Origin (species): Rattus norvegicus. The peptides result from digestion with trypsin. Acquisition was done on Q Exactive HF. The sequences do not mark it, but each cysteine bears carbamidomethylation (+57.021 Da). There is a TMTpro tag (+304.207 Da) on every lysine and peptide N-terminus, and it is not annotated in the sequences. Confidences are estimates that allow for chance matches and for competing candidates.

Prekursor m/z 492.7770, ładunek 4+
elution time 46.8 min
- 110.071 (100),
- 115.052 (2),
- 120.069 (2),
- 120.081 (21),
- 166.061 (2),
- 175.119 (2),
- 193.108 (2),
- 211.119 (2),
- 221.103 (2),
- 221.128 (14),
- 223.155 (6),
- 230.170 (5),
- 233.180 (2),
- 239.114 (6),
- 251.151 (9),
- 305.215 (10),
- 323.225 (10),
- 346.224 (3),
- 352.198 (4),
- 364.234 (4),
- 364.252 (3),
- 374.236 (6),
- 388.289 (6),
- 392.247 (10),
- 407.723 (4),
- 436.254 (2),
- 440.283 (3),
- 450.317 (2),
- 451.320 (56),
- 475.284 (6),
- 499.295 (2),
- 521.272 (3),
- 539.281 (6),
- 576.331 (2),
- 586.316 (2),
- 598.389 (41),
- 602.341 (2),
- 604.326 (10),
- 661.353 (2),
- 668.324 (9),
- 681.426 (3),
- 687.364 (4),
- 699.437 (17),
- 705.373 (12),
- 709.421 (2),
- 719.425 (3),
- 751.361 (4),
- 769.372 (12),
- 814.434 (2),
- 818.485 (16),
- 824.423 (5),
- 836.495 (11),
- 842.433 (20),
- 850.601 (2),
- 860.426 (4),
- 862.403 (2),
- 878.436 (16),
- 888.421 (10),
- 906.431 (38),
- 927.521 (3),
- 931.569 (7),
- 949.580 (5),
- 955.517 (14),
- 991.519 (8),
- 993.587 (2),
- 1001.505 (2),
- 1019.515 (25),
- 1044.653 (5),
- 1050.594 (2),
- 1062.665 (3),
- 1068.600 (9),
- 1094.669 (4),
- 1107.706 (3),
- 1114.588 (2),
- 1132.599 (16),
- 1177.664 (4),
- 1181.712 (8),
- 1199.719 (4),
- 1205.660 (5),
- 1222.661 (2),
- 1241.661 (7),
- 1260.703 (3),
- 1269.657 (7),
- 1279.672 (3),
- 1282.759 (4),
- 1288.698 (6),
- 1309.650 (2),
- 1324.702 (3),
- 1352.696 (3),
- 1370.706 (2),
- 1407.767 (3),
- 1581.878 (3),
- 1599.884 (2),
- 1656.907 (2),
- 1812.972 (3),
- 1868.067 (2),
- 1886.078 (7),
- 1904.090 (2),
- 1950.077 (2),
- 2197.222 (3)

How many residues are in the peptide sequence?
Peptide length = 11 residues.

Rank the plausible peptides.
#1 SM[Oxidation]ETHIIHTFK	99%

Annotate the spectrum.
| m/z | ion |
|---|---|
| 110.071 | Imm-H |
| 120.081 | Imm-F |
| 211.119 | TH-CO internal |
| 221.103 | TH-H2O internal |
| 223.155 | HI-CO internal |
| 239.114 | TH internal |
| 251.151 | HI internal |
| 305.215 | cleaved tag |
| 352.198 | THI internal |
| 364.234 | HII internal |
| 364.252 | a1 |
| 392.247 | b1 |
| 451.320 | y1 |
| 475.284 | b2-CH4SO |
| 521.272 | b2-H2O |
| 539.281 | b2 |
| 598.389 | y2 |
| 604.326 | b3-CH4SO |
| 668.324 | b3 |
| 681.426 | y3-H2O |
| 699.437 | y3 |
| 705.373 | b4-CH4SO |
| 751.361 | b4-H2O |
| 769.372 | b4 |
| 818.485 | y4-H2O |
| 836.495 | y4 |
| 842.433 | b5-CH4SO |
| 878.436 | a5 |
| 888.421 | b5-H2O |
| 906.431 | b5 |
| 931.569 | y5-H2O |
| 949.580 | y5 |
| 955.517 | b6-CH4SO |
| 991.519 | a6 |
| 1001.505 | b6-H2O |
| 1019.515 | b6 |
| 1044.653 | y6-H2O |
| 1062.665 | y6 |
| 1068.600 | b7-CH4SO |
| 1114.588 | b7-H2O |
| 1132.599 | b7 |
| 1181.712 | y7-H2O |
| 1199.719 | y7 |
| 1205.660 | b8-CH4SO |
| 1241.661 | a8 |
| 1269.657 | b8 |
| 1282.759 | y8-H2O |
| 1352.696 | b9-H2O |
| 1370.706 | b9 |

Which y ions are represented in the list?
y1, y2, y3, y4, y5, y6 and y7.